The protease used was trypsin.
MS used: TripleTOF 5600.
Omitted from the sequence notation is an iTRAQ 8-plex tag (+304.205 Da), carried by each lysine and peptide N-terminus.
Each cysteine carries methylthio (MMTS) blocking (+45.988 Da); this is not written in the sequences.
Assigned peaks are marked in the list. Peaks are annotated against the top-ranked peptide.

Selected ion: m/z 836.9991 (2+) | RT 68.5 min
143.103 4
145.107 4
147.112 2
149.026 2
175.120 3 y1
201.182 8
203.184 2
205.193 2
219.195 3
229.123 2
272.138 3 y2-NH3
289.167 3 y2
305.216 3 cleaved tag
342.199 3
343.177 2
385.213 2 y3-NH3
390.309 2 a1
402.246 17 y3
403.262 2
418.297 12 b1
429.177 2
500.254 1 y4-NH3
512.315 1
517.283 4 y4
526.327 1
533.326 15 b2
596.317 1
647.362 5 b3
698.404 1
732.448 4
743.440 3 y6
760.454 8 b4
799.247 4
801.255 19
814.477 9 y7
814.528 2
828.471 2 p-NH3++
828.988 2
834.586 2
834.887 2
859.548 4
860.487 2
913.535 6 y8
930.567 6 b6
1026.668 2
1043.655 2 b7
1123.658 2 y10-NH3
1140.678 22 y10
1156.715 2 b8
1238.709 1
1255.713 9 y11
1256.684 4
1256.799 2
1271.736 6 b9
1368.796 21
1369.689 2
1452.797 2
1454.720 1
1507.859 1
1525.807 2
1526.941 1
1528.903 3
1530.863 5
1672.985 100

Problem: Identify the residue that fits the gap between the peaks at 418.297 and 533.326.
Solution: The peaks are 115.029 apart, matching aspartate (D) with residue mass 115.027.

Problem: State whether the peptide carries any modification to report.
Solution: Negative.

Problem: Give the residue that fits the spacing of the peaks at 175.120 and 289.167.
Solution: Measured gap 114.047 versus residue mass 114.043: a match to asparagine (N).

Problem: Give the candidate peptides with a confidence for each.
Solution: LDNLVAILDINR
Posterior probability: 99%